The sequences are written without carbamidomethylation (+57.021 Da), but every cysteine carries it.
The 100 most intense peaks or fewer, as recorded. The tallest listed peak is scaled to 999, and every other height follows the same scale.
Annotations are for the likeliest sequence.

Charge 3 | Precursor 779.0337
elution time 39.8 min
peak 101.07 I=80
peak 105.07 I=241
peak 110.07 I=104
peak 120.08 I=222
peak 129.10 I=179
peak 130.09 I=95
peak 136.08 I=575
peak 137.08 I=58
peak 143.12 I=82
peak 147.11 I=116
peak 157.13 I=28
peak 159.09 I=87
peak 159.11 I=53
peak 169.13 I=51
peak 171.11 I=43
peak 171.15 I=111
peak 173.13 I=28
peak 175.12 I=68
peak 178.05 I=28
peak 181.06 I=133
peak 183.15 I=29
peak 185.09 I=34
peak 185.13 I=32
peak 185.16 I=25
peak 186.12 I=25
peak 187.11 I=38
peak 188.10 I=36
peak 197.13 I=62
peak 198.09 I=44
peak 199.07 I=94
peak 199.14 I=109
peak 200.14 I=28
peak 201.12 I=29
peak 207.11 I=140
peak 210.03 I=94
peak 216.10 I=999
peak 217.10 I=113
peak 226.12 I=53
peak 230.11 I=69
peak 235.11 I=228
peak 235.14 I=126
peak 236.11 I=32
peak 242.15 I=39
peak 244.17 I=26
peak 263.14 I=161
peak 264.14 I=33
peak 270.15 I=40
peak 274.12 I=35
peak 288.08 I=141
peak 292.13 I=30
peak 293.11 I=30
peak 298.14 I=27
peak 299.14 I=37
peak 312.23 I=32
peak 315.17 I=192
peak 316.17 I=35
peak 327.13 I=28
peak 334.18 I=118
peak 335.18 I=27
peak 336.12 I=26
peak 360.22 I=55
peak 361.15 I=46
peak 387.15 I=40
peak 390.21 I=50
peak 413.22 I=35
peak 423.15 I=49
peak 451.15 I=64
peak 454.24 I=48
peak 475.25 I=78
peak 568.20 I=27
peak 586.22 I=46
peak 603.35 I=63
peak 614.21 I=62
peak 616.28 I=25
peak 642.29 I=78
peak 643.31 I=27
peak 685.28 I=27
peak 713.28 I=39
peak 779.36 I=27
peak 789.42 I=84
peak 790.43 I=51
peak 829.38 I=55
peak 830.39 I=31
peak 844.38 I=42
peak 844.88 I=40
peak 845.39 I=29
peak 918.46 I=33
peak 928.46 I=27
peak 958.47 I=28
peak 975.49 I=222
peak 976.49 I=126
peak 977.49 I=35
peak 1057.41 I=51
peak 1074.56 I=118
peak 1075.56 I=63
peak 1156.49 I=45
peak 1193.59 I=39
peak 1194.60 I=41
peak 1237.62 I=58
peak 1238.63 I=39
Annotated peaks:
* 147.11 = y1 +K
* 360.22 = y3 +NV
* 475.25 = y4 +D
* 603.35 = y5 +K
* 789.42 = y6 +W
* 918.46 = y7 +E
* 975.49 = y8 +G
* 1074.56 = y9 +V
* 1237.62 = y10 +Y
* 844.38 = y14 2+
* 216.10 = b2 +SQ
* 315.17 = b3 +V
* 129.10 = y1-H2O
* 130.09 = y1-NH3
* 958.47 = y8-NH3
* 198.09 = b2-H2O
* 199.07 = b2-NH3
* 298.14 = b3-NH3
* 188.10 = a2
* 143.12 = AV-CO internal
* 171.11 = AV internal
* 207.11 = YA-CO internal
* 235.11 = YA internal
* 235.14 = VY-CO internal
* 263.14 = VY internal
* 288.08 = N(deam)GD internal
* 299.14 = YY-CO internal
* 327.13 = YY internal
* 334.18 = VYA internal
* 336.12 = GDY internal
* 387.15 = VN(deam)GD internal
* 451.15 = N(deam)GDY internal
* 101.07 = immonium Q
* 136.08 = immonium Y
* 159.09 = immonium W
* 137.08 = immonium Y isotope
* 217.10 = b2 isotope
* 236.11 = YA internal isotope
* 264.14 = VY internal isotope
* 316.17 = b3 isotope
* 335.18 = VYA internal isotope
* 790.43 = y6 isotope
* 844.88 = y14 2+ isotope
* 845.39 = y14 2+ 2nd isotope
* 976.49 = y8 isotope
* 977.49 = y8 2nd isotope
* 1075.56 = y9 isotope
* 1238.63 = y10 isotope
Possible identities:
1. SQVYAVN(deam)GDYYVGEWKDNVK | 99%
Molecular formula: C106H151N25O35
Calculated mass: 2334.0804 Da
Source protein: MORN repeat-containing protein 3 (MORN3, Q6PF18)
Organism: Homo sapiens
Neutral mass: 2334.079 Da
Stretches of unproven order: S1-Q2, Y4-V6, N7-Y10, N18-V19

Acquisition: Derived from Homo sapiens. Sample conditions: material: ejaculated spermatozoa. Proteolysis: trypsin. The fragmentation method was HCD.